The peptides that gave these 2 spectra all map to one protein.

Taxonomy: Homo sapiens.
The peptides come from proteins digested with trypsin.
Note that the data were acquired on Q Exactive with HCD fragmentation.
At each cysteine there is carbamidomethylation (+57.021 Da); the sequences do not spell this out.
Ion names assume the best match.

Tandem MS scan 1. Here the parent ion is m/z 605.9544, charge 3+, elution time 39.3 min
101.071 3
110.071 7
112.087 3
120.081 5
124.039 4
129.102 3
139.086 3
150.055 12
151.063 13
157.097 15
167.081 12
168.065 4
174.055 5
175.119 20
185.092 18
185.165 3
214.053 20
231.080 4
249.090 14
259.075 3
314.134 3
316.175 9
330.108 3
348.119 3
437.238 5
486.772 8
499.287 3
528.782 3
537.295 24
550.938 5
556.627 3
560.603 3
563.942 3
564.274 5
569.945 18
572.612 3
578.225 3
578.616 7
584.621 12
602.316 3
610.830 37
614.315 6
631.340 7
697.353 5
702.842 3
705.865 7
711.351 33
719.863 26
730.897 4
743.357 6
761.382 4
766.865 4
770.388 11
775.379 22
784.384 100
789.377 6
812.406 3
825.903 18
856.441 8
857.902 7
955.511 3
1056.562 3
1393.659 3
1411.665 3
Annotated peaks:
175.119 → y1
631.340 → y4
316.175 → y4++
437.238 → y6++
486.772 → y7++
537.295 → y8++
610.830 → y9++
719.863 → y10++
784.384 → y11++
857.902 → y12++
249.090 → b2
614.315 → y4-NH3
743.357 → y5-NH3
856.441 → y6-NH3
955.511 → y7-NH3
1056.562 → y8-NH3
528.782 → y8-NH3++
602.316 → y9-NH3++
711.351 → y10-NH3++
775.379 → y11-H2O++
825.903 → y12-CH4SO++
185.092 → b2-CH4SO
231.080 → b2-H2O
314.134 → b3-CH4SO
584.621 → precursor-CH4SO+++
330.108 → internal EW[Dioxidation]-H2O
348.119 → internal EW[Dioxidation]
110.071 → immonium H
112.087 → immonium R-NH3
120.081 → immonium F
Call: TM[Oxidation]EW[Dioxidation]FTVLEHYRR
ID confidence: strong

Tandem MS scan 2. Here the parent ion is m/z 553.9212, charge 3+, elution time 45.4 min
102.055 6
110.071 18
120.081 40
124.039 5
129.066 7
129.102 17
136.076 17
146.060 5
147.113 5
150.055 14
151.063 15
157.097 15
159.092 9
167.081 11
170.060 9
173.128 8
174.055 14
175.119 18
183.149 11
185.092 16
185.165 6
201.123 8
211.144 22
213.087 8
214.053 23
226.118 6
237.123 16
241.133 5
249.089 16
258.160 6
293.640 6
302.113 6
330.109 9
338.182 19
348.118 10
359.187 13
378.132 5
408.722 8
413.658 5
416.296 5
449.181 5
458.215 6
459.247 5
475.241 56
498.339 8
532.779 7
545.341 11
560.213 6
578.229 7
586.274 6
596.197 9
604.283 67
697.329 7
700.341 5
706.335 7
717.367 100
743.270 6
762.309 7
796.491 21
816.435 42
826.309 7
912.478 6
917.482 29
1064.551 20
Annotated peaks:
175.119 → y1
338.182 → y2
475.241 → y3
604.283 → y4
717.367 → y5
359.187 → y5++
816.435 → y6
408.722 → y6++
917.482 → y7
459.247 → y7++
1064.551 → y8
532.779 → y8++
706.335 → y10++
249.089 → b2
378.132 → b3
596.197 → b4
743.270 → b5
458.215 → y3-NH3
586.274 → y4-H2O
293.640 → y4-H2O++
700.341 → y5-NH3
697.329 → y10-H2O++
185.092 → b2-CH4SO
826.309 → b6-H2O
173.128 → internal TV-CO
201.123 → internal TV
330.109 → internal EW[Dioxidation]-H2O
348.118 → internal EW[Dioxidation]
102.055 → immonium E
110.071 → immonium H
120.081 → immonium F
136.076 → immonium Y
159.092 → immonium W
Call: TM[Oxidation]EW[Dioxidation]FTVLEHYR
ID confidence: strong

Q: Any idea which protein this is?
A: Myosin-binding protein C, cardiac-type (MYBPC3, Q14896).

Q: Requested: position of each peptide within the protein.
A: TMEWFTVLEHYR (1109-1120), TMEWFTVLEHYRR (1109-1121).

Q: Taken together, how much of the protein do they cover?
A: covered=13; length=1274 residues; coverage=1%